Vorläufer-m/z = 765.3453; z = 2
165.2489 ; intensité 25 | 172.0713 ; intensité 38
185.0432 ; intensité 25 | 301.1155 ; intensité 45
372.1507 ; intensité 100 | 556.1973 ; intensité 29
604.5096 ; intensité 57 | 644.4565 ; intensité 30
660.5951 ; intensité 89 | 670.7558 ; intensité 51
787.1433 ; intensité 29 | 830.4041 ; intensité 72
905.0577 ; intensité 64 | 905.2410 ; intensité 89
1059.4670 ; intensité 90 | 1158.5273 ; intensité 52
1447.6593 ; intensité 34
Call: [+57.0215]-GGEAVNDPNVEESR, probability 0.35
Peak annotations: 372.1507 b4 | 1059.4670 y9 | 830.4041 y7 | 1158.5273 y10 | 301.1155 b3 | 172.0713 b2

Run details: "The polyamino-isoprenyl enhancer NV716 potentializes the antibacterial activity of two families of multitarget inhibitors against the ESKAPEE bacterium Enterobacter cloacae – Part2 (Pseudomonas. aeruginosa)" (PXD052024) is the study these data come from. The sample under study is from Pseudomonas aeruginosa BWHPSA046. The sample: strain: PAO1; material: total cell lysate; extract: streptavidin enrichment of desthiobiotin-clicked proteins. Protein cleavage by trypsin. What were the spectra measured on? Q Exactive Plus. Fragments with a clear isotope pattern were recalculated as singly charged ions.